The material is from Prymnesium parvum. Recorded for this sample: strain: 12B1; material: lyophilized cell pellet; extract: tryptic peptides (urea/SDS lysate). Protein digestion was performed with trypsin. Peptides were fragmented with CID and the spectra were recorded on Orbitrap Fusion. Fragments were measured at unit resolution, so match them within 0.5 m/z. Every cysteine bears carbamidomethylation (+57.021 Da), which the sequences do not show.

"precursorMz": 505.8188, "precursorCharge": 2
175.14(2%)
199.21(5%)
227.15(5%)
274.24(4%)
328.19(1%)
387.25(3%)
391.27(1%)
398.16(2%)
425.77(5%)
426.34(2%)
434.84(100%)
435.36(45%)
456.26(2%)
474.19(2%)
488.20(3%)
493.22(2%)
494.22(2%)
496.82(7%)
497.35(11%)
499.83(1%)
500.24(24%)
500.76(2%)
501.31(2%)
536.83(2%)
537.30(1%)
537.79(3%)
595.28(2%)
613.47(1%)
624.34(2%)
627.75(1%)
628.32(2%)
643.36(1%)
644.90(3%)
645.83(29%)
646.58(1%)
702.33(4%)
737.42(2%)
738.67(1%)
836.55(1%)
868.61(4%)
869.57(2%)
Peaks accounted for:
175.14 y1
274.24 y2
387.25 y3
500.24 y4
868.61 y8
434.84 y8²⁺
737.42 b8
836.55 b9
425.77 y8-H2O²⁺
496.82 p-H2O²⁺
869.57 y8 iso1
Ranking:
* AAPGTLILVR - 0.99
Mods: none; Calculated monoisotopic mass: 1009.6284 Da; Mass error: -5.3 ppm; Neutral mass: 1009.623 Da